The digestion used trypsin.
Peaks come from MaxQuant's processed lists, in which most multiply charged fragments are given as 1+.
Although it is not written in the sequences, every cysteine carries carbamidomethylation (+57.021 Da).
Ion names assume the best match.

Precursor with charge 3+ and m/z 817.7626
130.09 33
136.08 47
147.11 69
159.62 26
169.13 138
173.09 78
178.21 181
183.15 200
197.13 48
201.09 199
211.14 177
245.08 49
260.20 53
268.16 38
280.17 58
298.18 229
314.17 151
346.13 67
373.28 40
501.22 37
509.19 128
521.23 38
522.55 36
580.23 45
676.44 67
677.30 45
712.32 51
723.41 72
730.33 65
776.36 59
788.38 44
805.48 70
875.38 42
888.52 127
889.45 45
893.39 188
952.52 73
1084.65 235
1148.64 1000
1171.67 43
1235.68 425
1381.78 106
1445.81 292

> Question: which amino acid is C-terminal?
K, lysine.

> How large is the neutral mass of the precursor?
With 1.00728 as the proton mass, (m/z − 1.00728) × 3 = 2450.266 Da.

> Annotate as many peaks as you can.
147.11 = y1+; 260.20 = y2+; 373.28 = y3+; 676.44 = y6+; 805.48 = y7+; 952.52 = y8+; 1148.64 = y10+; 1235.68 = y11+; 1445.81 = y13+; 723.41 = y13++; 201.09 = b2+; 314.17 = b3+; 730.33 = b7+; 893.39 = b8+; 130.09 = y1-NH3+; 888.52 = y8-CH4SO+; 1084.65 = y10-CH4SO+; 1171.67 = y11-CH4SO+; 712.32 = b7-H2O+; 875.38 = b8-H2O+; 173.09 = a2+; 169.13 = int. PV-CO; 183.15 = int. IP-CO; 197.13 = int. PV; 211.14 = int. IP; 245.08 = int. DE; 280.17 = int. PLS-H2O; 298.18 = int. PLS; 509.19 = int. TDEY; 521.23 = int. DEYI; 677.30 = int. PVM(ox)EGF; 136.08 = Imm-Y

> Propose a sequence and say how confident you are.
{"AELATDEYIPLSPVM(ox)EGFVILK": 0.99}

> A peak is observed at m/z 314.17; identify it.
m/z: 314.17 | Ion: b3+ | Description: the first 3 residues (AEL), charge 1+

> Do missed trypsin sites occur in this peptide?
No site was missed.